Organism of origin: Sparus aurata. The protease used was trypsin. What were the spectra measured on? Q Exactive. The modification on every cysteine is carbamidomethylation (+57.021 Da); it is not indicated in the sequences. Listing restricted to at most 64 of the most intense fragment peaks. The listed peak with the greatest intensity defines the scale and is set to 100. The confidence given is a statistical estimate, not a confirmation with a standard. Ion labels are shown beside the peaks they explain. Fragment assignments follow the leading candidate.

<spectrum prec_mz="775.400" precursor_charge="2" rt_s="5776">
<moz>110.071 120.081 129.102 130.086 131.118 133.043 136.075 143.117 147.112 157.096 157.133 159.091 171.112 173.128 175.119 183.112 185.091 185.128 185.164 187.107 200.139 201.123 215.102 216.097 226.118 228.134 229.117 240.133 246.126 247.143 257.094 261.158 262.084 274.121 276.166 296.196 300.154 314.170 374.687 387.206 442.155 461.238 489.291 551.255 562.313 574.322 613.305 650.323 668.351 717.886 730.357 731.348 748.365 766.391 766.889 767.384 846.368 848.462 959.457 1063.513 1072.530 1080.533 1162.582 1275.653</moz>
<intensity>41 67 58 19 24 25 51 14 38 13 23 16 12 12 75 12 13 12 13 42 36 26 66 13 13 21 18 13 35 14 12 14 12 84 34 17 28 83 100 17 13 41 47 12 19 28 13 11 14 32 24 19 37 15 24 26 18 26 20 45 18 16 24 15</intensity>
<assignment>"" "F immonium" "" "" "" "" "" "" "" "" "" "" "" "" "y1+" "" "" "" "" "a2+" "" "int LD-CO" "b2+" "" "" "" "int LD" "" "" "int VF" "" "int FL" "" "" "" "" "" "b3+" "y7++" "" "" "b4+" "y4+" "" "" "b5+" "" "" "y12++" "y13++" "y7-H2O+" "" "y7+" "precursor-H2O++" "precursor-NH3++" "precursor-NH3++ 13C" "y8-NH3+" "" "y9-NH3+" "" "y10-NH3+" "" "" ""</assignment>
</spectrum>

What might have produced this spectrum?
DVVFLLDGSDGTRR, probability 0.99

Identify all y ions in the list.
y1, y4, y7, y12 and y13.